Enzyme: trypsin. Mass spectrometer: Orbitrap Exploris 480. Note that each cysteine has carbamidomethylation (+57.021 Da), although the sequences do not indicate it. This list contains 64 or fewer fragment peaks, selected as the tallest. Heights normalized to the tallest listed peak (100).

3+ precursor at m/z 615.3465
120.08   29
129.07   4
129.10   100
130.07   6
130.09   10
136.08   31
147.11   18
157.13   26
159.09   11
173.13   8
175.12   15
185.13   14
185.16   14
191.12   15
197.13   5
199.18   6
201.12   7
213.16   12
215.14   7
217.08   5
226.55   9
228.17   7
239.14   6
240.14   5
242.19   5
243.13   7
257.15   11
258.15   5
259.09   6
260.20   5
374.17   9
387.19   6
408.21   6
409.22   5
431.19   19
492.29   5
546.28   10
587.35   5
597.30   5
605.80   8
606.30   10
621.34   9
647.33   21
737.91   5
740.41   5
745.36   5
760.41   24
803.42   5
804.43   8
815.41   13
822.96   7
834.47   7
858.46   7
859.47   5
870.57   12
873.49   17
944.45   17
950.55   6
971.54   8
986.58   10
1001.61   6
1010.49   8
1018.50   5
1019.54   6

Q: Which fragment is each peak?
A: 175.12 [y1 +R]; 409.22 [y3 +YA]; 546.28 [y4 +H]; 647.33 [y5 +T]; 760.41 [y6 +I]; 873.49 [y7 +I]; 986.58 [y8 +L]; 242.19 [b2 +LK]; 858.46 [b8]; 971.54 [b9 +L]; 387.19 [int(KEE)]; 136.08 [imm. Y]

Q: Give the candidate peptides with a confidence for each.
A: LKEEGTSLLIITHYAR (almost certain)

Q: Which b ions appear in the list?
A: b2, b8 and b9.

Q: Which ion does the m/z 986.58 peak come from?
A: The peak at m/z 986.58 belongs to y8, i.e. the last 8 residues (LIITHYAR), charge 1+.

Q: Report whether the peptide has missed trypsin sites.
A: 1, C-terminal to K2.